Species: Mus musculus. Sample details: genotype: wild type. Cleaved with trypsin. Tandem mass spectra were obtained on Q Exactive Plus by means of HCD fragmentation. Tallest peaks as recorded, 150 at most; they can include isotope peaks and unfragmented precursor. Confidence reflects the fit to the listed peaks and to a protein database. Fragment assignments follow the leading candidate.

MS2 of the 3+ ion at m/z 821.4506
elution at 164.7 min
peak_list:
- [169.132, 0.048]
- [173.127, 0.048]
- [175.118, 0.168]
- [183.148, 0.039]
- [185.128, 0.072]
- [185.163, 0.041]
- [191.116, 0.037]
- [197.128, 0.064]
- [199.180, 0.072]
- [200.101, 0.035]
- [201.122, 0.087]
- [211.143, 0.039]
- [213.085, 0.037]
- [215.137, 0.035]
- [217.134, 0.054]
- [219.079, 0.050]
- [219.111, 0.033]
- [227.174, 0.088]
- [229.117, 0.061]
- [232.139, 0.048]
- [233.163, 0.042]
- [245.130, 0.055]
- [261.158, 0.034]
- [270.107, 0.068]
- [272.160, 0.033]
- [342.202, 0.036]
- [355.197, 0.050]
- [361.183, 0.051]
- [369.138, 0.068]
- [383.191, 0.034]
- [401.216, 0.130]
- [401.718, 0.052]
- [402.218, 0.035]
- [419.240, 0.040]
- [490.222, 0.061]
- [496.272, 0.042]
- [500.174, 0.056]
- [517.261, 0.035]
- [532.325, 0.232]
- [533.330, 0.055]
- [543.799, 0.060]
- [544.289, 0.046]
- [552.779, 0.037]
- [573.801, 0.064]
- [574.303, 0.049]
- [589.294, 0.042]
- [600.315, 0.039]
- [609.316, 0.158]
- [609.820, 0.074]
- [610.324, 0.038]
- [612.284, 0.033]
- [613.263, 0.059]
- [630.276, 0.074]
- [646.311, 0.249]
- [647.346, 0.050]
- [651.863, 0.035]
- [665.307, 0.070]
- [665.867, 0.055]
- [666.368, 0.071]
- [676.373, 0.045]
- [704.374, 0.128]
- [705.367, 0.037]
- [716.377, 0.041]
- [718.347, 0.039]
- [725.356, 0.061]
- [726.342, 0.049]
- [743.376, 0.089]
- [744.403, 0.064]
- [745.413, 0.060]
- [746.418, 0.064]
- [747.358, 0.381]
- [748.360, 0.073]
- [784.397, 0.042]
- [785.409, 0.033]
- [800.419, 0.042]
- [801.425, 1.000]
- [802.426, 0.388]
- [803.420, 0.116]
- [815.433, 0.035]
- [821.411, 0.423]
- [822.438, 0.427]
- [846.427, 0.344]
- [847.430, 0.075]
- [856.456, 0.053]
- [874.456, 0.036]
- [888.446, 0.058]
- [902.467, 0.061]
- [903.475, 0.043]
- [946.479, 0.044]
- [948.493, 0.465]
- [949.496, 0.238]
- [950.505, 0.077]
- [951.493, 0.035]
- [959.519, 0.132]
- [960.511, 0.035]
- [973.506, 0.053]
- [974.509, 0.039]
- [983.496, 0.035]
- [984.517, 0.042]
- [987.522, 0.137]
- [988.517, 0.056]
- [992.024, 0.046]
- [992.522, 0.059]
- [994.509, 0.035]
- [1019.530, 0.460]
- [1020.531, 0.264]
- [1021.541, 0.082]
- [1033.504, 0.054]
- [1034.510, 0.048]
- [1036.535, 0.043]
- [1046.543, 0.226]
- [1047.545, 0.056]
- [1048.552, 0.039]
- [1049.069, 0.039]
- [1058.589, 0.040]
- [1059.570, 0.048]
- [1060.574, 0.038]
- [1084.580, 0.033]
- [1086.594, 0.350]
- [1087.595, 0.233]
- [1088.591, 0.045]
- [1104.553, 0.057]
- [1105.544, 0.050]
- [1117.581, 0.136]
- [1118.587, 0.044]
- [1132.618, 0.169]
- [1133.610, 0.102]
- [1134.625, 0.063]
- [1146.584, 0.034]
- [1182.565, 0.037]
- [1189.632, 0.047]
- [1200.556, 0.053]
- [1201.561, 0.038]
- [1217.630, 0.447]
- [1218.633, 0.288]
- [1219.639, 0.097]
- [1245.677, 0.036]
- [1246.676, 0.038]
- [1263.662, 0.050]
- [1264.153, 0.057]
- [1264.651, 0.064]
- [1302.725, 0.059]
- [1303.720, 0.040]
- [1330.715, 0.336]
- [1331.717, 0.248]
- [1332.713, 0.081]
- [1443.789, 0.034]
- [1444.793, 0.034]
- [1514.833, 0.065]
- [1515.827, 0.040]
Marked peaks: y1+ +R 175.12, y3+ +LM 419.24, y4+ +I 532.33, y5+ +D 647.35, y6+ +G 704.37, y7+ +P 801.43, y7++ 401.22, y8+ +F 948.49, y9+ +A 1019.53, y10+ +I 1132.62, b2+ +LA 185.13, b3+ +S 272.16, b6+ +PIH(+57.02) 676.37, b8+ +PD 888.45, b9+ +V 987.52, b10+ +V 1086.59, b10++ 543.80, b11+ +M 1217.63, b11++ 609.32, b12+ +L 1330.72, b13+ +I 1443.79, b14+ +A 1514.83, y7-NH3+ 784.40, b11-H2O++ 600.32, a10+ 1058.59, a11+ 1189.63, a12+ 1302.73, parent-H2O+++ 815.43, int. PI-CO 183.15, int. AF-CO 191.12, int. LI-CO 199.18, int. DI-CO 201.12, int. PI 211.14, int. PD 213.09, int. ML-CO 217.13, int. AF 219.11, int. LI 227.17, int. DI 229.12, int. ML 245.13, int. PGD 270.11, int. DIL 342.20, int. PGDI 383.19, int. PGDIL 496.27, y7++ isotope 401.72, y7++ 2nd isotope 402.22, y4+ isotope 533.33, b11++ isotope 609.82, b11++ 2nd isotope 610.32, y7+ isotope 802.43, y8+ isotope 949.50, y8+ 2nd isotope 950.51, b9+ isotope 988.52, y9+ isotope 1020.53, y9+ 2nd isotope 1021.54, b10+ isotope 1087.60, b10+ 2nd isotope 1088.59, b11+ isotope 1218.63, b11+ 2nd isotope 1219.64, a12+ isotope 1303.72, b12+ isotope 1331.72, b12+ 2nd isotope 1332.71, b13+ isotope 1444.79, b14+ isotope 1515.83
Shortlist:
1. LASPIH(+57.02)PDVVMLIAFPGDILMR - 70%
2. other - 30%
Neutral mass: 2461.330 Da